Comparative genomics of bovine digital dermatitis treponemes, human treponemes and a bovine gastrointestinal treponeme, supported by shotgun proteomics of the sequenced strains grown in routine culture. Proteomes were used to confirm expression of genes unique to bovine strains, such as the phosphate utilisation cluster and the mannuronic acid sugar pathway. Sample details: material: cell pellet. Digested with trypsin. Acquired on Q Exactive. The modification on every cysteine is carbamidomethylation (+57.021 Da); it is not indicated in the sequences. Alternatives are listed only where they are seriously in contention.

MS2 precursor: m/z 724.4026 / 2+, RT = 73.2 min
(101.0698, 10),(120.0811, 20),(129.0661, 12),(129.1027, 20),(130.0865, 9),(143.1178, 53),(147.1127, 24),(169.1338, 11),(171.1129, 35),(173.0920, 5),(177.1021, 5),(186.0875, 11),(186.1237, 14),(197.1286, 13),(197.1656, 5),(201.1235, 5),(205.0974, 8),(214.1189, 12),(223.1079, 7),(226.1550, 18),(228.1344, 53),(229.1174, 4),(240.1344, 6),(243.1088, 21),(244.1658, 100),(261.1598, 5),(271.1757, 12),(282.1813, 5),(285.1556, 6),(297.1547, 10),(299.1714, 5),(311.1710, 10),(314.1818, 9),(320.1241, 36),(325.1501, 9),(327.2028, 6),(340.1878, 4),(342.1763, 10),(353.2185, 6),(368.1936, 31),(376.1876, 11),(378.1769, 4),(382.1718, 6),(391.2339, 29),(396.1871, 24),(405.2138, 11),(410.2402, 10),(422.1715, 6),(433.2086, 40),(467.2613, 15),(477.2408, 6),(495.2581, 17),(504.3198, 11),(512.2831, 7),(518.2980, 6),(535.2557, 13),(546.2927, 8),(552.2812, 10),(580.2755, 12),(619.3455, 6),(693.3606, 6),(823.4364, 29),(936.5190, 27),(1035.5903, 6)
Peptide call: GLGANVIGFDLFPK
Match probability: 0.50
Alternatives: GLGANVIGFDIFPK, 0.50
The sequence fits with Ile and with Leu.
Measured neutral mass: 1446.791 Da
Fragment annotation (best match):
101.0698,int. GA-CO
120.0811,immonium F
129.0661,int. GA
129.1027,y1-H2O
130.0865,y1-NH3
143.1178,a2
147.1127,y1
171.1129,b2
177.1021,int. GF-CO
186.0875,int. AN
186.1237,int. NV-CO
201.1235,int. DL-CO
205.0974,int. GF
214.1189,int. NV
226.1550,y2-H2O
228.1344,b3
229.1174,int. DL
243.1088,int. GAN
244.1658,y2
261.1598,int. LF
271.1757,a4
285.1556,int. ANV
299.1714,b4
320.1241,int. GFD
327.2028,int. NVI
342.1763,int. GANV
376.1876,int. FDL
391.2339,y3
396.1871,b5-NH3
433.2086,int. IGFD
495.2581,b6-NH3
504.3198,y4
512.2831,b6
518.2980,y9^2+
619.3455,y5
823.4364,y7
936.5190,y8
1035.5903,y9